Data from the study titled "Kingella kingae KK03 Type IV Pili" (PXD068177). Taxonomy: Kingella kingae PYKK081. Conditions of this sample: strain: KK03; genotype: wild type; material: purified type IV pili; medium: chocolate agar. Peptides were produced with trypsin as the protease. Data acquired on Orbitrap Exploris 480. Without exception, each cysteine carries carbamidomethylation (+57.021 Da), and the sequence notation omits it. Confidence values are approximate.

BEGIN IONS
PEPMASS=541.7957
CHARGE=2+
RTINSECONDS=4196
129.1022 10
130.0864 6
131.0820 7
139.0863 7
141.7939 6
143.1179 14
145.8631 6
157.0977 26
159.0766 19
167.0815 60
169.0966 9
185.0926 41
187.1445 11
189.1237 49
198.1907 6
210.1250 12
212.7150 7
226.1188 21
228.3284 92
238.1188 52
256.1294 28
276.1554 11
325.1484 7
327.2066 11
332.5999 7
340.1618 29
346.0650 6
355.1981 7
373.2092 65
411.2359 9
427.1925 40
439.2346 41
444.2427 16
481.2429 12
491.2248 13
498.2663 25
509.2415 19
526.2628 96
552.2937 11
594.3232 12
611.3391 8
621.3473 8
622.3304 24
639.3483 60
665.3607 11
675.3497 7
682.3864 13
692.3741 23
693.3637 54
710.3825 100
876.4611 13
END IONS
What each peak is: y2 = 189.1237, y3 = 276.1554, y4 = 373.2092, y5 = 444.2427, b2 = 185.0926, b4 = 427.1925, b5 = 526.2628, b6 = 639.3483, b7 = 710.3825, y4-18 = 355.1981, b2-18 = 167.0815, b5-17 = 509.2415, b7-18 = 692.3741, b7-17 = 693.3637, b9-18 = 876.4611, a2 = 157.0977, a5 = 498.2663, a7 = 682.3864, internal-SA-28 = 131.0820, internal-SA = 159.0766, internal-AP = 169.0966, internal-PQ = 226.1188, internal-APS-18 = 238.1188, internal-APS = 256.1294, internal-PQN = 340.1618
Sequence: SPQNVLAPSAV (confident, 99%)
Chemical formula: C47H79N13O16
Calculated monoisotopic mass: 1081.5768 Da
Share of listed intensity explained: 71%
Cleavages seen: 7 of 10
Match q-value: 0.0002
Precursor neutral mass: 1081.577 Da